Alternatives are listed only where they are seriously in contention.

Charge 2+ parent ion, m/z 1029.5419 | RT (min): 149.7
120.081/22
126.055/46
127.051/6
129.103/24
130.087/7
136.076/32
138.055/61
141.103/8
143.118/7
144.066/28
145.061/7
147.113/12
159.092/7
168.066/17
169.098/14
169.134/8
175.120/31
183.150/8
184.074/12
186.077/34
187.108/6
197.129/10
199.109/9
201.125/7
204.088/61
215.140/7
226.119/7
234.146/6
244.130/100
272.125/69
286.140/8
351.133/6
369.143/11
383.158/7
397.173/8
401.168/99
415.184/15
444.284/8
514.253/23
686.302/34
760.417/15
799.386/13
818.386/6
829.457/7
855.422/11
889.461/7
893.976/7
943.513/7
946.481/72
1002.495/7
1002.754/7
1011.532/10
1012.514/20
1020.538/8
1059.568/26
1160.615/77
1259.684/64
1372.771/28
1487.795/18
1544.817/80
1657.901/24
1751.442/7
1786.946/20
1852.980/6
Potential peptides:
- [Carbamidomethyl]-DVEIGDIVTIGEC[Carbamidomethyl]RPLSK	fairly high, 85%
- D[Carbamidomethyl]VEIGDIVTIGEC[Carbamidomethyl]RPLSK	very low, 5%
Same sequence; the site is what is uncertain.
Modified residues: carbamidomethylation on the N-terminus and carbamidomethylation on C13; Elemental formula: C87H148N24O31S; Calculated monoisotopic mass: 2057.0463 Da; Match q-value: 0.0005; Order taken from the database: C13-R14, P15-L16
Peaks accounted for under the best match: 129.103 is y1-H2O | 130.087 is y1-NH3 | 145.061 is a1 | 147.113 is y1 | 197.129 is int TI-H2O | 201.125 is int VT | 215.140 is int TI | 234.146 is y2 | 244.130 is a2 | 272.125 is b2 | 286.140 is int IGD | 383.158 is b3-H2O | 401.168 is b3 | 415.184 is int EIGD | 444.284 is y4 | 514.253 is b4 | 686.302 is b6 | 760.417 is y6 | 799.386 is b7 | 829.457 is y15++ | 889.461 is y7 | 893.976 is y16++ | 943.513 is y17++ | 946.481 is y8 | 1020.538 is parent-H2O++ | 1059.568 is y9 | 1160.615 is y10 | 1259.684 is y11 | 1372.771 is y12 | 1487.795 is y13 | 1544.817 is y14 | 1657.901 is y15 | 1786.946 is y16

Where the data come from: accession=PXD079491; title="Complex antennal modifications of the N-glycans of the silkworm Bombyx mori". In terms of species, the sample is from Bombyx mori. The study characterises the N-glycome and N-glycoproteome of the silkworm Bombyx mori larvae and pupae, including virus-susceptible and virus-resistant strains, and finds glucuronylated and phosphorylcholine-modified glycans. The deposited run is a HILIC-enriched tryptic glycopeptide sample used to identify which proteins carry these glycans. The digest was prepared with trypsin. Acquired on Q Exactive HF with HCD.